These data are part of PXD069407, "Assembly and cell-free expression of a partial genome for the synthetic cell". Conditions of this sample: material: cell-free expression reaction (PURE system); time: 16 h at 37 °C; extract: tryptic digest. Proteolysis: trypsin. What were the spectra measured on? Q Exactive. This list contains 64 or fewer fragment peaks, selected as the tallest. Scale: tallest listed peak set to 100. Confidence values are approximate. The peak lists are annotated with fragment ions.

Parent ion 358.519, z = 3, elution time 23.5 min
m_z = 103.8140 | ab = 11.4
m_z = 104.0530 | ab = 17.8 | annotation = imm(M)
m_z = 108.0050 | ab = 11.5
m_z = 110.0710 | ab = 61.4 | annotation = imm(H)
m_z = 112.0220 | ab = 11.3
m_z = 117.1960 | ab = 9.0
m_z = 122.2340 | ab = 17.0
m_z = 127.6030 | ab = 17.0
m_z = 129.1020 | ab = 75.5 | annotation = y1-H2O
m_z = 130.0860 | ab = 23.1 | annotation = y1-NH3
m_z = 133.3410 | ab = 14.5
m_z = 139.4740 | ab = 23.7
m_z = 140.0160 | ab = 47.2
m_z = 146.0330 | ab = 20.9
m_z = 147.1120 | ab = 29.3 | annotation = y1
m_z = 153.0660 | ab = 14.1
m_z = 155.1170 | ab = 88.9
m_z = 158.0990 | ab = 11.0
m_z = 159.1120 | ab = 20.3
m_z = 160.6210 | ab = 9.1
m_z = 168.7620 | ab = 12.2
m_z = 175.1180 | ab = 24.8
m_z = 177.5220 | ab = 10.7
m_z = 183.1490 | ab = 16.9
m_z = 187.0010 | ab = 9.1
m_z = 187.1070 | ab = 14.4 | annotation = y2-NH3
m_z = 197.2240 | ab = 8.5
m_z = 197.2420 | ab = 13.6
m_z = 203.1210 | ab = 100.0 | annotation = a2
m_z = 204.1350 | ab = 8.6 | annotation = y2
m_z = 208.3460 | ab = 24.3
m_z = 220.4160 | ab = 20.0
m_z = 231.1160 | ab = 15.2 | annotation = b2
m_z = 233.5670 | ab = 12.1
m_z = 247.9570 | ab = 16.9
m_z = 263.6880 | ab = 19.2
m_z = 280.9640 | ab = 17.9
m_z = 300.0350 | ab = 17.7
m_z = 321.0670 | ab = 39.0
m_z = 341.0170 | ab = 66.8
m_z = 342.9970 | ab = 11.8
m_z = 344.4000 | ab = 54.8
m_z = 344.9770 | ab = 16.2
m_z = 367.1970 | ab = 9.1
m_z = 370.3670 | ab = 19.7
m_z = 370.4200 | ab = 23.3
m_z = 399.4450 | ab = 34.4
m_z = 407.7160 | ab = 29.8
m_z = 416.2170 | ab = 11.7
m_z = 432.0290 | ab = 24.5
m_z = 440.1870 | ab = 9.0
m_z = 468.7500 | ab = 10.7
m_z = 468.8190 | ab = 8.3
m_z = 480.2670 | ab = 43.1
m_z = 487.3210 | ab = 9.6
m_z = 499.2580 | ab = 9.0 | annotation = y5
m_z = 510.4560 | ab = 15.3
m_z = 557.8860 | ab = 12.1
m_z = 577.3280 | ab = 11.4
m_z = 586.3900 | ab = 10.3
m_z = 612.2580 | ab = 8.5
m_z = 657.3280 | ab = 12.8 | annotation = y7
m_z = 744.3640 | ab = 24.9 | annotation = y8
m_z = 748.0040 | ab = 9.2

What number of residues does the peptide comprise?
Number of residues: 11.

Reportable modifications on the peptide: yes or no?
No, none to report.

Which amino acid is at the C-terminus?
Lysine, i.e. K.

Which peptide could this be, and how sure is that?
{"VMVSGTGHTGK": "confident"}